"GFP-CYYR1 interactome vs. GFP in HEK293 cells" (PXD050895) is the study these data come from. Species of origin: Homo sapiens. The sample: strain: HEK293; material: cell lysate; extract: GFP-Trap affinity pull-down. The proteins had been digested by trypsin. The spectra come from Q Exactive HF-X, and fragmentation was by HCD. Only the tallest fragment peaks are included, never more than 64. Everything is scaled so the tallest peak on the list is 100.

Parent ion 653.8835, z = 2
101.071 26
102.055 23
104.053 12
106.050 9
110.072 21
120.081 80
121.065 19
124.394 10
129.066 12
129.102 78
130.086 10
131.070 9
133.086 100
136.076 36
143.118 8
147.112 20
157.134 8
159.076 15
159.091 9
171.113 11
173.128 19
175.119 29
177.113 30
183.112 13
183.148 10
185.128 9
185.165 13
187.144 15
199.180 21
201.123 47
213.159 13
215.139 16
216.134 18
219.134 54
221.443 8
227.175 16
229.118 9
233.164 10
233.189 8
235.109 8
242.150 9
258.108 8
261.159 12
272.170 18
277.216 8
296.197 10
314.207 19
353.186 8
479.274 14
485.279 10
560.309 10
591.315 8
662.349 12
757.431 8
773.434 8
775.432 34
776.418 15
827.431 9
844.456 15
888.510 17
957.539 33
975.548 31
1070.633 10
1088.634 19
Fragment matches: 106.05: y1+ +S; 219.13: y2+ +L; 216.13: b2+ +SK; 591.32: b5+ +FLD; 662.35: b6+ +A; 775.43: b7+ +L; 888.51: b8+ +I; 975.55: b9+ +S; 1088.63: b10+ +L; 201.12: y2-H2O+; 314.21: y3-H2O+; 757.43: b7-H2O+; 957.54: b9-H2O+; 479.27: b9-H2O++; 1070.63: b10-H2O+; 120.08: imm(F)
ID: SKFLDALISLLS
How sure: firm
Mods: none; Elemental formula: C61H103N13O18; Error: -1.5 ppm; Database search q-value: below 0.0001; Organism: Homo sapiens; Neutral mass: 1305.752 Da; Order taken from the database: S1-K2, F3-D5